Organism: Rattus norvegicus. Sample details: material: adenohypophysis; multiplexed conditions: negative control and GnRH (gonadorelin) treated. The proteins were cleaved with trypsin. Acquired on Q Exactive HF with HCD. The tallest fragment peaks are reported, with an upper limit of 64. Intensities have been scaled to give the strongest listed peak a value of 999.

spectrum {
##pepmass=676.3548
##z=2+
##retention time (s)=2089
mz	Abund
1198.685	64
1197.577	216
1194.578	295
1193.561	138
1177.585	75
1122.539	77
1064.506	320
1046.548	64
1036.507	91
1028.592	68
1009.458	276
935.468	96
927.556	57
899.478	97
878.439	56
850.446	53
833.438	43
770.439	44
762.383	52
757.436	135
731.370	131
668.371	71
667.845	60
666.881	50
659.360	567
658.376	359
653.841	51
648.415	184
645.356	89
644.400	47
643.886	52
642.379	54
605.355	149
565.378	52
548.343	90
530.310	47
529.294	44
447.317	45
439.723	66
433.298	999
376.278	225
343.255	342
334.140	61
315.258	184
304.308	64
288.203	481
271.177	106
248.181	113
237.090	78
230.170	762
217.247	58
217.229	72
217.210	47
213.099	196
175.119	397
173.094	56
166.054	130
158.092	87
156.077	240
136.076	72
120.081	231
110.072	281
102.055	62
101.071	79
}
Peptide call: (+229.16)-IGC(+57.02)GNFGELR (confident, 99%)
Mass error: +2.5 ppm
Cleavages seen: 6 of 9
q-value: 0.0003
Neutral mass: 1350.695 Da
Stretches of unproven order: G2-N5
Matched peaks: 102.055 [imm E]; 120.081 [imm F]; 158.092 [y1-NH3]; 175.119 [y1]; 230.170 [tag ion]; 271.177 [y2-NH3]; 288.203 [y2]; 315.258 [a1]; 334.140 [int. FGE]; 343.255 [b1]; 667.845 [precursor-NH3^2]; 731.370 [b5]; 850.446 [a6]; 878.439 [b6]; 935.468 [b7]; 1009.458 [y9]; 1036.507 [a8]; 1064.506 [b8]; 1177.585 [b9]